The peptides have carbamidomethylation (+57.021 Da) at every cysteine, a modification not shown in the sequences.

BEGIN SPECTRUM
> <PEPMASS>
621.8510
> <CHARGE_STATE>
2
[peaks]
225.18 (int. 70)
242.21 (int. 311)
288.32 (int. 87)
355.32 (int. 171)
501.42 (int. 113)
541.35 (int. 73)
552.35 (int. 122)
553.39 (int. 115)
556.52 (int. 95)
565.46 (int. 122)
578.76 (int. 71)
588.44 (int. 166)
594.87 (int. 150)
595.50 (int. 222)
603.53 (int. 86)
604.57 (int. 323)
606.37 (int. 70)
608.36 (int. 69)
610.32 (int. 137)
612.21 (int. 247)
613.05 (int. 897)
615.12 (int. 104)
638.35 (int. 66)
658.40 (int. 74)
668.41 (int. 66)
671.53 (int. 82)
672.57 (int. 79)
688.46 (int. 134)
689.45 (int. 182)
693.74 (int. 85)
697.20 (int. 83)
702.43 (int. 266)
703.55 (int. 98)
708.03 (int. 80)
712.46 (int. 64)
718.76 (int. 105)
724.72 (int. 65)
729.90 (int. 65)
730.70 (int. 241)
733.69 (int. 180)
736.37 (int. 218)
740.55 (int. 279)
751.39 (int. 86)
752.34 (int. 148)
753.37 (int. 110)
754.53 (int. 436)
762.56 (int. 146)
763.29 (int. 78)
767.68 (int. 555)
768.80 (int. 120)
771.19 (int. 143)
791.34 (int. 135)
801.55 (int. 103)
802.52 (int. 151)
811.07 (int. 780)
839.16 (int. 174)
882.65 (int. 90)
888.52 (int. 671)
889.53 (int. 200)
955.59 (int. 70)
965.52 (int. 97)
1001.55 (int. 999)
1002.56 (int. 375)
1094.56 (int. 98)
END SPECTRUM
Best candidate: IQIWNSNVIR
Posterior probability: 0.99
Modifications: none; Elemental formula: C56H91N17O15; Share of listed intensity explained: 39%; Bonds covered: 7 of 9; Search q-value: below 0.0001; Neutral mass: 1241.687 Da; Order taken from the database: N7-V8, I9-R10
Assignments: 288.32 (y2) | 501.42 (y4) | 588.44 (y5) | 702.43 (y6) | 888.52 (y7) | 1001.55 (y8) | 565.46 (y9^2) | 242.21 (b2) | 355.32 (b3) | 541.35 (b4) | 955.59 (b8) | 225.18 (b2-17) | 638.35 (b5-17) | 613.05 (prec-18^2) | 703.55 (y6 isotope) | 889.53 (y7 isotope) | 1002.56 (y8 isotope)

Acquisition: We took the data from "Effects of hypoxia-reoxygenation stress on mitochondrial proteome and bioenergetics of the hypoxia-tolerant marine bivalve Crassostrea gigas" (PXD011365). The sample comes from Magallana gigas. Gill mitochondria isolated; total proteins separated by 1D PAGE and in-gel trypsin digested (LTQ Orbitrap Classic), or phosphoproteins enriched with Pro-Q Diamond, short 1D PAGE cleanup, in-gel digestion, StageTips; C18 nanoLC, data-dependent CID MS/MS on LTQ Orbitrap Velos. Sample details: material: gill mitochondria; extract: phosphoprotein-enriched mitochondrial proteins. Digestion enzyme: trypsin. The fragment scans are low resolution (about ±0.5 m/z).